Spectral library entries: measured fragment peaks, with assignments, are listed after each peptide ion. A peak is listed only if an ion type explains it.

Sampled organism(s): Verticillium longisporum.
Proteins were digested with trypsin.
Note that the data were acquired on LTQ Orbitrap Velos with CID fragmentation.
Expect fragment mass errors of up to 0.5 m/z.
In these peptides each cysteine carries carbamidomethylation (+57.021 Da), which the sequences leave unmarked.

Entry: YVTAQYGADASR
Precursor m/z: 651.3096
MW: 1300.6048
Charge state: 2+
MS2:
262.14 0.18 [y(2)]
333.32 0.19 [y(3)]
520.37 0.27 [y(10)++]
563.28 0.36 [b(5)]
576.38 0.54 [y(6)]
642.14 1.00 [precursor-H2O++]
739.50 0.39 [y(7)]
1039.63 0.40 [y(10)]
//
Assignment confidence: 99%